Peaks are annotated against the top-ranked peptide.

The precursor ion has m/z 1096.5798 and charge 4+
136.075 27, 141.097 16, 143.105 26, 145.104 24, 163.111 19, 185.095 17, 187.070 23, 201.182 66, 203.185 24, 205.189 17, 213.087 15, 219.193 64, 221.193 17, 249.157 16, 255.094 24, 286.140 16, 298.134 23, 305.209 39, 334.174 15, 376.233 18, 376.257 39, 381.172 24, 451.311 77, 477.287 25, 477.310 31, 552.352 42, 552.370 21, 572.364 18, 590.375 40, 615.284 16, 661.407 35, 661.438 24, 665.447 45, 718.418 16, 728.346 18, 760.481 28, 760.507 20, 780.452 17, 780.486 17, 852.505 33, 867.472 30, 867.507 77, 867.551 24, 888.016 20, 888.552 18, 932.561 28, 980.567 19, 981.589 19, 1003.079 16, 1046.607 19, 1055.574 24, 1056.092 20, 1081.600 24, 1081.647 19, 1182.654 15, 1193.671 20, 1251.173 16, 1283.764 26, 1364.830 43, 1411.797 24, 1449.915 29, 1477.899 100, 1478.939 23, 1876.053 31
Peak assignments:
* 451.311 = y1+
* 552.370 = y2+
* 665.447 = y3+
* 780.486 = y4+
* 867.507 = y5+
* 1081.647 = y7+
* 1411.797 = y10+
* 376.257 = b1+
* 477.287 = b2+
* 590.375 = b3+
* 661.407 = b4+
* 760.481 = b5+
* 1364.830 = b8+
* 1477.899 = b9+
* 852.505 = b11++
* 888.016 = b12++
* 1876.053 = b13+
* 1193.671 = b17++
* 1251.173 = b18++
* 572.364 = b3-H2O+
* 1003.079 = b14-H2O++
* 1046.607 = b15-H2O++
* 1449.915 = a9+
* 187.070 = internal-DA
* 286.140 = internal-GEV
* 136.075 = imm(Y)
* 305.209 = intact tag
Possible sequences:
1. [+304.2054]-ATIAVGDK[+304.2054]LPEATFSYLDDAGEVQTTTISDLTK[+304.2054], probability 99%
Modifications: an iTRAQ 8-plex tag on the N-terminus, an iTRAQ 8-plex tag on K8 and an iTRAQ 8-plex tag on K33 | Chemical formula: C173[13C]21H316N45[15N]3O65 | Calculated monoisotopic mass: 4382.3513 Da | Explained intensity: 50% | Cleavage: one end was not made by the enzyme

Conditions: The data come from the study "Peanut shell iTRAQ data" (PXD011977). Sample organism: Arachis hypogaea. Sample details: run type: fraction series; material: shell; extract: high-pH reversed-phase peptide fraction; itraq channels: mixed treatment conditions. The peptides come from proteins digested with trypsin. The instrument used was TripleTOF 5600.